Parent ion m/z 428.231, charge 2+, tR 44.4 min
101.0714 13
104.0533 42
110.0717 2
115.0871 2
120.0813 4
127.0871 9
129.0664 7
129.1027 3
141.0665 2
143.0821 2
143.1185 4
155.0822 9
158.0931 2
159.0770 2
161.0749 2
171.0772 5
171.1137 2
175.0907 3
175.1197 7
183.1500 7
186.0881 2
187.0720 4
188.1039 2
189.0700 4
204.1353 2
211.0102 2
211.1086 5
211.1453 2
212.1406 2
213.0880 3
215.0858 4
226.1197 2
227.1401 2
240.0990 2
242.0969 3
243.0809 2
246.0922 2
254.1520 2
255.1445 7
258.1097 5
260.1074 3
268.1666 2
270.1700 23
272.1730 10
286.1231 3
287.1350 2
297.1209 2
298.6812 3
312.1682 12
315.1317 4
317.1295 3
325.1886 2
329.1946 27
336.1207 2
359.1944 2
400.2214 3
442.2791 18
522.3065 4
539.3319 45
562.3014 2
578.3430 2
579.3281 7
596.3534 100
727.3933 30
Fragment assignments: 101.0714: a2, 104.0533: imm. M, 127.0871: internal-GP-CO, 129.0664: b2, 143.1185: internal-LG-CO, 155.0822: internal-GP, 158.0931: y1-NH3, 161.0749: internal-MG-CO, 171.1137: internal-LG, 175.1197: y1, 183.1500: internal-PL-CO, 189.0700: internal-MG, 211.1453: internal-PL, 242.0969: b3-H2O, 255.1445: y2-NH3, 260.1074: b3, 268.1666: internal-GPL, 270.1700: y5^2+, 272.1730: y2, 286.1231: internal-MGP, 298.6812: y6^2+, 312.1682: y3-NH3, 317.1295: b4, 325.1886: internal-GPLG, 329.1946: y3, 442.2791: y4, 522.3065: y5-NH3, 539.3319: y5, 579.3281: y6-NH3, 596.3534: y6, 727.3933: y7
Putative peptide: GAMGPLGPR [confident, 99%]
Molecular formula: C36H62N12O10S
Monoisotopic mass: 854.4433 Da
Matched intensity: 82%
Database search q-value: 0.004
From protein: Collagen alpha-2(V) chain (COL5A2, P05997)
Position in protein: 330-338
Neutral mass: 854.447 Da
Termini: one end was not made by the enzyme

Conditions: The sample was sourced from Homo sapiens. Conditions of this sample: material: decellularized lung tissue. Digestion protease: trypsin. Fragment spectra were generated by HCD and measured on Orbitrap Fusion Lumos.